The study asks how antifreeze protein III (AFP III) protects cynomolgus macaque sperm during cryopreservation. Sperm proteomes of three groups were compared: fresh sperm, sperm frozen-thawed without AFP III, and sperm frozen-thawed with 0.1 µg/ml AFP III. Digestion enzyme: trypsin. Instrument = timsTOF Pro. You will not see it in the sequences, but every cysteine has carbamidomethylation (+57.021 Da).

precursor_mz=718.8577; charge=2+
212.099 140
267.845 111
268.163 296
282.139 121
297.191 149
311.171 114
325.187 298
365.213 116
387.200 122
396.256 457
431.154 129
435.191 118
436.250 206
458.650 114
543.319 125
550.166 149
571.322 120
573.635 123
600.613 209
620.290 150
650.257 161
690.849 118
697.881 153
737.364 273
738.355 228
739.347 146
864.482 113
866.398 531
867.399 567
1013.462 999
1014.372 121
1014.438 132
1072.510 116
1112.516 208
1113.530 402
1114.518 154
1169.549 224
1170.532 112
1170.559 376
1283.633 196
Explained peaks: [(1072.510, "y_9"), (1169.549, "y_10 +P"), (268.163, "b_3 +GPL"), (365.213, "b_4 +P"), (436.250, "b_5 +A")]
Matches:
1) GPLPAEDPAREER [90%]
Elemental formula: C60H97N19O22
Calculated mass: 1435.7056 Da
Error: -3.3 ppm
Explained intensity: 11%
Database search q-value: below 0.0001